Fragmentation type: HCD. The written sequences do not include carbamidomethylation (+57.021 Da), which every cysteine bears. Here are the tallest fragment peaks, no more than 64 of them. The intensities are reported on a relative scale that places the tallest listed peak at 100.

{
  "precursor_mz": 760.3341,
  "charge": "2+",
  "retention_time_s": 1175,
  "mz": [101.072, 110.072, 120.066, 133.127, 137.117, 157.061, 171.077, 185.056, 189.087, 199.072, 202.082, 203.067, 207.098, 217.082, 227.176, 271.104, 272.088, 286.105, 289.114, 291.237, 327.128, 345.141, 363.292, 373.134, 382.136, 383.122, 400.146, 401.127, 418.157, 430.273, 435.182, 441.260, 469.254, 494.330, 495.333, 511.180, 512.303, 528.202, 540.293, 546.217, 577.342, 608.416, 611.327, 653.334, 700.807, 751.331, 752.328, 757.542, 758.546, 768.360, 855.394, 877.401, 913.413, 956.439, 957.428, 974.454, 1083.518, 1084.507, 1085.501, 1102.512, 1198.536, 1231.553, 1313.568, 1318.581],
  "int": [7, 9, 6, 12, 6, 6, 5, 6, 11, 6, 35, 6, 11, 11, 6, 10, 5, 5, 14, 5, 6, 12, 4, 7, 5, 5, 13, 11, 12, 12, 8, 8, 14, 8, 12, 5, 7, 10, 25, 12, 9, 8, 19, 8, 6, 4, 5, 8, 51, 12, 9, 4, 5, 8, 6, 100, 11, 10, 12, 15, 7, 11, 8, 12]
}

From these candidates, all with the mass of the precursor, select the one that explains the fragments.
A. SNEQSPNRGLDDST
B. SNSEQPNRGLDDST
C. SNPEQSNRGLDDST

Chosen: B (SNSEQPNRGLDDST). Series b and y, matched ions: 12 for A, 16 for B and 10 for C.

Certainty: 0.99
Ions assigned:
y1 +T	120.07
y2 +S	207.10
y8	877.40
y9 +P	974.45
y10 +Q	1102.51
y11 +E	1231.55
y12 +S	1318.58
b2 +SN	202.08
b3 +S	289.11
b4 +E	418.16
b5 +Q	546.22
b8 +PNR	913.41
b10 +GL	1083.52
b11 +D	1198.54
b12 +D	1313.57
b13^2 +S	700.81
y2-H2O	189.09
y9-H2O	956.44
y9-NH3	957.43
y10-H2O	1084.51
b2-NH3	185.06
b3-H2O	271.10
b3-NH3	272.09
b4-H2O	400.15
b4-NH3	401.13
b5-H2O	528.20
parent-H2O^2	751.33
internal SE-H2O	199.07
internal DS	203.07
internal SE	217.08
internal SEQ-H2O	327.13
internal SEQ	345.14
internal NRGL	441.26
internal PNRGLD	653.33
Imm-Q	101.07
y10-H2O iso1	1085.50